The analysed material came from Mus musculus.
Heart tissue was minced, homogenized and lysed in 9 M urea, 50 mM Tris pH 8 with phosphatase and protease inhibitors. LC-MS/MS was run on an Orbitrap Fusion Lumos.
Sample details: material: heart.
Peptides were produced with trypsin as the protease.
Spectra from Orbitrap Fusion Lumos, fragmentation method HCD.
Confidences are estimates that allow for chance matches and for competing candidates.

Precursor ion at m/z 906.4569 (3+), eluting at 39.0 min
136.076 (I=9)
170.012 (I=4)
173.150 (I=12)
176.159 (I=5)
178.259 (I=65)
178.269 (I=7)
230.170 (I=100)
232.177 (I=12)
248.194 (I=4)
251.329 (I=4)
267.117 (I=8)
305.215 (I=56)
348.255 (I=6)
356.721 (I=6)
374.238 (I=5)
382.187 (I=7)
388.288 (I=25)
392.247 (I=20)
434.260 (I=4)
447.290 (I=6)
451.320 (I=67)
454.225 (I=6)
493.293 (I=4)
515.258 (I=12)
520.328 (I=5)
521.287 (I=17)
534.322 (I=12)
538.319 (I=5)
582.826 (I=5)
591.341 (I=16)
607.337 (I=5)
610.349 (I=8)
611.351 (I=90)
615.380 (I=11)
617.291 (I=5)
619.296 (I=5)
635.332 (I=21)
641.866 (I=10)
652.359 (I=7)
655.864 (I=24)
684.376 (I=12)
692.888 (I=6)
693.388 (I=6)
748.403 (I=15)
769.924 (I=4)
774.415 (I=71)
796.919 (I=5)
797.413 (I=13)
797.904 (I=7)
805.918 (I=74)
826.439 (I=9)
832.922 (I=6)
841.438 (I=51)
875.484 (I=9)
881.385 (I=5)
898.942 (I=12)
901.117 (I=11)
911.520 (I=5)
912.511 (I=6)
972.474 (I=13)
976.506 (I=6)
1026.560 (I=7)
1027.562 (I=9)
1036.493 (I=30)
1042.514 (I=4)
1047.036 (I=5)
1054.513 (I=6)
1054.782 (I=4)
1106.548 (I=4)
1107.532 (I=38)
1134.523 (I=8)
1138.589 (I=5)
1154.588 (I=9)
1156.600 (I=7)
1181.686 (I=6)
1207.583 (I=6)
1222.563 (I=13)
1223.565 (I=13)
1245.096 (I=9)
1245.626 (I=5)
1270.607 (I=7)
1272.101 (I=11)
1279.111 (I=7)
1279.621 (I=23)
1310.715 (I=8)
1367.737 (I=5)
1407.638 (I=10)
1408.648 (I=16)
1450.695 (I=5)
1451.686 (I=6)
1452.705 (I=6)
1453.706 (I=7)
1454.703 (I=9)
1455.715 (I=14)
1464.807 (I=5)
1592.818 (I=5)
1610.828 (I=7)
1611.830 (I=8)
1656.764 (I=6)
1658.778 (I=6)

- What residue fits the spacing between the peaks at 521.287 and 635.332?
  For a gap of 114.045, the match is asparagine (N), with residue mass 114.043.

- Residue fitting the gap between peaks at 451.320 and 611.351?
  A residue mass of 160.031, that of cysteine (C) with carbamidomethylation, matches the observed gap of 160.031.

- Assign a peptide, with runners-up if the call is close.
  [TMTpro]-SENK[TMTpro]NEGQDAMMYC[Carbamidomethyl]K[TMTpro]
ID confidence: very strong
Close rivals: none

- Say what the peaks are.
  451.320 [y1], 611.351 [y2], 774.415 [y3], 1036.493 [y5], 1107.532 [y6], 1222.563 [y7], 1407.638 [y9], 392.247 [b1], 521.287 [b2], 635.332 [b3], 534.322 [b4++], 1181.686 [b5], 591.341 [b5++], 1310.715 [b6], 655.864 [b6++], 1367.737 [b7], 684.376 [b7++], 748.403 [b8++], 1610.828 [b9], 805.918 [b9++], 841.438 [b10++], 972.474 [b12++], 582.826 [b5-NH3++], 1592.818 [b9-H2O], 796.919 [b9-H2O++], 832.922 [b10-NH3++], 493.293 [a2], 607.337 [a3], 136.076 [imm Y], 305.215 [intact tag], 1223.565 [y7 isotope], 1408.648 [y9 isotope], 1611.830 [b9 isotope]